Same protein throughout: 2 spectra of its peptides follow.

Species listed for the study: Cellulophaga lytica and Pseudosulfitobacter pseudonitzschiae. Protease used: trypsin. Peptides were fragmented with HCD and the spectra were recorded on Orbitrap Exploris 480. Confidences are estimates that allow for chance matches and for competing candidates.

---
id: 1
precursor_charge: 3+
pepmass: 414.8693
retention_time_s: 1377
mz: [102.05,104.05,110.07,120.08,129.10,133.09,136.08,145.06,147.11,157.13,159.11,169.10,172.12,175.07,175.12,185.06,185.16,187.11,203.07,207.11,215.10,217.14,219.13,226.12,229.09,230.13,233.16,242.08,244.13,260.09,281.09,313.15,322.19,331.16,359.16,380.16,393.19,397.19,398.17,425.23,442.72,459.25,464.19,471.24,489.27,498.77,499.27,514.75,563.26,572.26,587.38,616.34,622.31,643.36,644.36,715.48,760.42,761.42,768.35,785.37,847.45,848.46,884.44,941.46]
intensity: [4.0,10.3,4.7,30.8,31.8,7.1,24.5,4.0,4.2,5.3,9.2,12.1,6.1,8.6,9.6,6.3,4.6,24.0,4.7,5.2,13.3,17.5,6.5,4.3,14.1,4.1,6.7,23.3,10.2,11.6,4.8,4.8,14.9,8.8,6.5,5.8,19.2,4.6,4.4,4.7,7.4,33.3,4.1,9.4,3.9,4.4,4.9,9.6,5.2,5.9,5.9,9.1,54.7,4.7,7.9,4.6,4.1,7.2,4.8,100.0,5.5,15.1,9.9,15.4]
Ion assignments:
175.12	y_1
322.19	y_2
459.25	y_3
230.13	y_3^2
622.31	y_4
785.37	y_5
393.19	y_5^2
884.44	y_6
442.72	y_6^2
941.46	y_7
471.24	y_7^2
514.75	y_8^2
572.26	y_9^2
215.10	b_2
359.16	b_4
768.35	y_5-NH3
563.26	y_9-H2O^2
187.11	a_2
331.16	a_4
145.06	SG internal
175.07	DS-CO internal
185.06	DS-H2O internal
203.07	DS internal
226.12	SGV-H2O internal
242.08	DSG-H2O internal
244.13	SGV internal
260.09	DSG internal
464.19	YYH internal
110.07	imm. H
120.08	imm. F
136.08	imm. Y
ID: VDSGVYYHFR, probability 99%

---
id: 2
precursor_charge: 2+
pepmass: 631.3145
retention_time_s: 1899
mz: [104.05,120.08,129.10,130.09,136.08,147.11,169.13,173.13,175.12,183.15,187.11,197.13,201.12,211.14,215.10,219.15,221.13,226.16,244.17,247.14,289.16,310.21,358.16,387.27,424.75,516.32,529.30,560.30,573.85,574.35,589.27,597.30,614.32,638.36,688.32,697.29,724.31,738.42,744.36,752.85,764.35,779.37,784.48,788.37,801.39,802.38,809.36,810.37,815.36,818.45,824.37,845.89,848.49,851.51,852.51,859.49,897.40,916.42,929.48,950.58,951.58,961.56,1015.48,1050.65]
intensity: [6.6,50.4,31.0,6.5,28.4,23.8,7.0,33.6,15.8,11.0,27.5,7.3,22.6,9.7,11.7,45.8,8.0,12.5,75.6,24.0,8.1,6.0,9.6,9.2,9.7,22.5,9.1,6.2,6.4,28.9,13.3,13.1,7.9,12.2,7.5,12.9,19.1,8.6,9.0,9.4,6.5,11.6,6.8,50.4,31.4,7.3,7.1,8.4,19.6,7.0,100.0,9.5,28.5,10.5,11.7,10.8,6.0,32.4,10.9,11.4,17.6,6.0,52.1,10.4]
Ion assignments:
175.12	y_1
597.30	y_5
744.36	y_6
801.39	y_7
916.42	y_8
1015.48	y_9
247.14	b_2
219.15	a_2
120.08	imm. F
136.08	imm. Y
ID: FVVDGFASTYR, probability 99%

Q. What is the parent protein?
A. Two component regulator three Y domain-containing protein (Celly_0238, F0RH35, Cellulophaga lytica).